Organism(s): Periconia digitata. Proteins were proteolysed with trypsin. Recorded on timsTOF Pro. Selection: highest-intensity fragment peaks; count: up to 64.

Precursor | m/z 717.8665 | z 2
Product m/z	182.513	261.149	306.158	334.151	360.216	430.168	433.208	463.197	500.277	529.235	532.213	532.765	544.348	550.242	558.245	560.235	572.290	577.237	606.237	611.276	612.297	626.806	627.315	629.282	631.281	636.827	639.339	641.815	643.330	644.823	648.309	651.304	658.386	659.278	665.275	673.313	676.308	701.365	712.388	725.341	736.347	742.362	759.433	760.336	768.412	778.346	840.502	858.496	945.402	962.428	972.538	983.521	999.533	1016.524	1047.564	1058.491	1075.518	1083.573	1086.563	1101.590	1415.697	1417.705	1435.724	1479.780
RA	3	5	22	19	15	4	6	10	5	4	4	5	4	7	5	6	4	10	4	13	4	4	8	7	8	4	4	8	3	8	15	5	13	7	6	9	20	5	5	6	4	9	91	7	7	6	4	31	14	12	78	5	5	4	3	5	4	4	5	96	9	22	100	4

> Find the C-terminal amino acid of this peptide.
Lysine [K].

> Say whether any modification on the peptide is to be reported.
Nope.

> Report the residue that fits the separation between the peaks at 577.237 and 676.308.
That is a gap of 99.071, so it matches valine (V) (residue mass 99.068).

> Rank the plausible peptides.
FWENVTNAIVNK
Confidence in the match: high, 99%
Runners-up: nothing close

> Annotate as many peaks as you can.
- 544.348: y5
- 658.386: y6
- 759.433: y7
- 858.496: y8
- 972.538: y9
- 1101.590: y10
- 334.151: b2
- 463.197: b3
- 577.237: b4
- 676.308: b5
- 962.428: b8
- 1075.518: b9
- 840.502: y8-H2O
- 1083.573: y10-H2O
- 659.278: b5-NH3
- 760.336: b6-NH3
- 945.402: b8-NH3
- 1058.491: b9-NH3
- 306.158: a2
- 648.309: a5
- 430.168: internal WEN
- 529.235: internal WENV

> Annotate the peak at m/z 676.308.
m/z 676.308, ion b5, the first 5 residues (FWENV), charge 1+.

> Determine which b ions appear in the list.
b2, b3, b4, b5, b8 and b9.

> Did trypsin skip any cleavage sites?
There are none.